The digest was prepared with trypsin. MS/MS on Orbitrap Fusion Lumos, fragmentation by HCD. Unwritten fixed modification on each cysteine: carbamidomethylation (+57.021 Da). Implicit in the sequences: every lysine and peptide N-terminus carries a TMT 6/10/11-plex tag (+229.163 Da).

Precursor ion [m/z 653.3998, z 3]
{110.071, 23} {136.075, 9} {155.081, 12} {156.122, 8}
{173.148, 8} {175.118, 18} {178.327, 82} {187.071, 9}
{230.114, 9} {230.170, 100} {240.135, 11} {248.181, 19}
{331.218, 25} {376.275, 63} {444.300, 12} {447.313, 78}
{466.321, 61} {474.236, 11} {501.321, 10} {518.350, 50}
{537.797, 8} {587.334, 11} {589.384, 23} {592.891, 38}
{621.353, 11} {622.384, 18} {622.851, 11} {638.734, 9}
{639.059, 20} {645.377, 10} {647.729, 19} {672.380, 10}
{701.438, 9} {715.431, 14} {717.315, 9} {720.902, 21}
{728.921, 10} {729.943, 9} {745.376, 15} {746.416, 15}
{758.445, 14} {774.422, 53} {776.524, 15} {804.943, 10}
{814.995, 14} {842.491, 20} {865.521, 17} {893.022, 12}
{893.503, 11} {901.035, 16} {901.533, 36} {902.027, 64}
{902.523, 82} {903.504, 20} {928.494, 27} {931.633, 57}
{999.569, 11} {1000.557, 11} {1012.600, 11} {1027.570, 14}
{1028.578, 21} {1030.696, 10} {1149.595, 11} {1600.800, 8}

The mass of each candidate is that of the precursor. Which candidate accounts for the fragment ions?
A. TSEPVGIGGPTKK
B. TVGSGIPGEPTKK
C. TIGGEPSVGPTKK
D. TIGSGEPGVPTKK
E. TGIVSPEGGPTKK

The answer is TIGSGEPGVPTKK, option D.

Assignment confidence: 99%
Annotated peaks:
intact tag 230.17
b1 331.22
y1 376.28
b2 444.30
y4^2+ 466.32
b3 501.32
y7^2+ 592.89
b5 645.38
prec-17^3+ 647.73
b6 774.42
b8 928.49
y4 931.63
a9 999.57
b9 1027.57
y5 1030.70